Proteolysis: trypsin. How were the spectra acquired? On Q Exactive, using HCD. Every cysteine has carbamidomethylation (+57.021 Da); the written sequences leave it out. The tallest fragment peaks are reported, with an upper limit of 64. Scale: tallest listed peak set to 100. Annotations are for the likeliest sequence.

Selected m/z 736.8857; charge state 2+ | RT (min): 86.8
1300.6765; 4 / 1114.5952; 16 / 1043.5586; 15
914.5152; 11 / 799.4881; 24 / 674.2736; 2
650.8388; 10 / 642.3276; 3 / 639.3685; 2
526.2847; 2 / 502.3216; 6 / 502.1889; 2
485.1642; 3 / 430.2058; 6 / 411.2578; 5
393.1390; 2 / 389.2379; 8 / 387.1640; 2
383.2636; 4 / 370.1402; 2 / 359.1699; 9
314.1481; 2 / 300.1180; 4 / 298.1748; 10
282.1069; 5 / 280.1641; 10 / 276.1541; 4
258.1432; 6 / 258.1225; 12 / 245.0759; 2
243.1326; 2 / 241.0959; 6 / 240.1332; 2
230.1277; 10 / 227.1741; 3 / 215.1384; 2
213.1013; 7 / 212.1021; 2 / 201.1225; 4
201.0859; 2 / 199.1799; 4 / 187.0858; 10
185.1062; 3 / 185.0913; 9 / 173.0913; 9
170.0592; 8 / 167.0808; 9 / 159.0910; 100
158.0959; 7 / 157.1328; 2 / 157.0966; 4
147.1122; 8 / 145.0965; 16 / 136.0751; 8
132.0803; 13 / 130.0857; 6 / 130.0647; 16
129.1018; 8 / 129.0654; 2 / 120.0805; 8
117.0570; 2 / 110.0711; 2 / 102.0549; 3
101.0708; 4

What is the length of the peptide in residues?
13 residues.

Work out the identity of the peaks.
147.1122 y1; 276.1541 y2; 389.2379 y3; 502.3216 y4; 799.4881 y7; 914.5152 y8; 1043.5586 y9; 1114.5952 y10; 1300.6765 y11; 650.8388 y11^2; 173.0913 b2; 359.1699 b3; 430.2058 b4; 674.2736 b6; 129.1018 y1-H2O; 130.0857 y1-NH3; 258.1432 y2-H2O; 642.3276 y11-NH3^2; 145.0965 a2; 157.0966 int. PS-CO; 167.0808 int. PS-H2O; 185.0913 int. PS; 199.1799 int. LL-CO; 201.0859 int. AE; 201.1225 int. SL; 215.1384 int. LE-CO; 227.1741 int. LL; 230.1277 int. AW-CO; 243.1326 int. LE; 245.0759 int. ED; 258.1225 int. AW; 280.1641 int. PSL-H2O; 282.1069 int. DPS-H2O; 298.1748 int. PSL; 300.1180 int. DPS; 387.1640 int. WAE; 411.2578 int. PSLL; 502.1889 int. WAED; 102.0549 E immonium; 159.0910 W immonium

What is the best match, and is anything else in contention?
TAWAEDPSLLLEK
Estimated confidence: 0.99

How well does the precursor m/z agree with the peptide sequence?
The theoretical m/z is 736.8852, which gives an error of +0.7 ppm.

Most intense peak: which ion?
Identity of m/z 159.0910: W immonium - the immonium ion of tryptophan.

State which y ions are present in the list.
y1, y2, y3, y4, y7, y8, y9, y10 and y11.

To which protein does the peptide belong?
Alpha-MPP (bma-mppa-1, A0A0K0IZK6), residues 289 to 301.